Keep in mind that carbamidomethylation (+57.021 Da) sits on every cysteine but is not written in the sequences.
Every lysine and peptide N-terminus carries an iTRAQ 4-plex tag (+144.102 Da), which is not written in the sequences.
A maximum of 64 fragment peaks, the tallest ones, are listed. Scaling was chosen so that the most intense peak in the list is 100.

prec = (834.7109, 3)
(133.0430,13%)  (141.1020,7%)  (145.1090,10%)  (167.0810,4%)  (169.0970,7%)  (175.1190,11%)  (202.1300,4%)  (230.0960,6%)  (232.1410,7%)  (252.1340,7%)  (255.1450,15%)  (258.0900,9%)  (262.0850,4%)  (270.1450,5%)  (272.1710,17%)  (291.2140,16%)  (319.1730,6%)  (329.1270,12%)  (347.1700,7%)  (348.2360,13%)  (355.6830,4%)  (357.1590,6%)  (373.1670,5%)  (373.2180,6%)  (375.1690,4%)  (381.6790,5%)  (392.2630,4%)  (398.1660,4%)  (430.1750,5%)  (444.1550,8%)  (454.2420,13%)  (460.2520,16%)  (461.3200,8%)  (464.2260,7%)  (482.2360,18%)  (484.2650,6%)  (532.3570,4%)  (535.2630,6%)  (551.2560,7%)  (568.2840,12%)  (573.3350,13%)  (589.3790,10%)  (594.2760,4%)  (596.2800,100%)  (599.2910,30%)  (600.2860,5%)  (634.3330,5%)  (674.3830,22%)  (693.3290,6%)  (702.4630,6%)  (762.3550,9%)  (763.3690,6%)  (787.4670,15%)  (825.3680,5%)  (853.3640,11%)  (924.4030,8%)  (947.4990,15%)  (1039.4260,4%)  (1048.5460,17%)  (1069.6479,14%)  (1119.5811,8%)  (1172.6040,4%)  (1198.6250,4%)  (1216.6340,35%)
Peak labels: 175.12 -> y1; 272.17 -> y2; 373.22 -> y3; 460.25 -> y4; 573.34 -> y5; 674.38 -> y6; 787.47 -> y7; 947.50 -> y8; 1048.55 -> y9; 1119.58 -> y10; 1216.63 -> y11; 232.14 -> b1; 319.17 -> b2; 482.24 -> b3; 596.28 -> b4; 693.33 -> b5; 853.36 -> b6; 924.40 -> b7; 1039.43 -> b8; 255.15 -> y2-17; 1198.63 -> y11-18; 464.23 -> b3-18; 454.24 -> a3; 568.28 -> a4; 825.37 -> a6; 141.10 -> internal PA-28; 169.10 -> internal PA; 230.10 -> internal PC-28; 252.13 -> internal PAT-18; 258.09 -> internal PC; 262.09 -> internal TC; 270.15 -> internal PAT; 329.13 -> internal PCA; 375.17 -> internal YNP; 430.18 -> internal CPAT; 444.16 -> internal PCAN(+0.98); 133.04 -> immonium C(cam); 145.11 -> intact tag
Call: SSYNPCAN(+0.98)SCPATCLTLSTPR
Probability: 98%
Elemental formula: C99[13C]3H164N29[15N]O37S3
Theoretical neutral mass: 2501.1107 Da
Explained intensity: 72%
Cleavages seen: 19 of 20
Observed mass: 2501.111 Da

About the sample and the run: Biological source: Mus musculus. The sample: material: sperm; itraq mix: Cmtm4 knockout and wild type. Digestion: trypsin. Mass spectrometer: Q Exactive.